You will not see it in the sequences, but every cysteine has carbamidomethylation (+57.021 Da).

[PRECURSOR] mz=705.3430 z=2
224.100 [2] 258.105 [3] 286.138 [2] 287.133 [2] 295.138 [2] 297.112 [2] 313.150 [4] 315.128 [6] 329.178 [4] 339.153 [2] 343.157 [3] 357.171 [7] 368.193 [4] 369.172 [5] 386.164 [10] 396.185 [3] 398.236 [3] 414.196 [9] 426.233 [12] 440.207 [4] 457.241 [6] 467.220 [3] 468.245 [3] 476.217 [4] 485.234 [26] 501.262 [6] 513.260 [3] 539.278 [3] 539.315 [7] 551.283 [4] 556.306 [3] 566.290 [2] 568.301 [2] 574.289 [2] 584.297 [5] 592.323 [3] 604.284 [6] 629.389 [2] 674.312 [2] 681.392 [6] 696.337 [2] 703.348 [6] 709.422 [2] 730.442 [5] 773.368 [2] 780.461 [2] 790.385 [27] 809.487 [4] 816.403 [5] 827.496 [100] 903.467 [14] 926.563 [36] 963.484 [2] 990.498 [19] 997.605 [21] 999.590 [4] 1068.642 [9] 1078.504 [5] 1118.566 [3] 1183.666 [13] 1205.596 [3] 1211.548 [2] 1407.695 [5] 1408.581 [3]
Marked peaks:
y3 +WDR: 476.22
y4 +Q: 604.28
y5 +V: 703.35
y6 +S: 790.39
y7 +L: 903.47
y8 +S: 990.50
y9 +Q: 1118.57
y10 +S: 1205.60
y6-NH3: 773.37
p-H2O++: 696.34
Sequence: GFSQSLSVQWDR - high, 99%
Formula: C62H92N18O20 | Calculated monoisotopic mass: 1408.6735 Da | Error: -1.5 ppm | Matched intensity: 18% | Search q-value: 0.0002 | From protein: Zinc-alpha-2-glycoprotein (Azgp1, Q64726) | Measured neutral mass: 1408.671 Da | Order not fixed by the main ion series: G1-F2, W10-R12

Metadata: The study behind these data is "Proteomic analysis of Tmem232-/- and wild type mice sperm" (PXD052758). Sample origin: Mus musculus. The sample: material: sperm from caudal epididymis; time: 8 weeks old; multiplexed genotypes: Tmem232 knockout and wild type. Cleavage enzyme: trypsin. Data were collected on timsTOF Pro. Charge deconvolution was applied to those fragments whose charge was readable.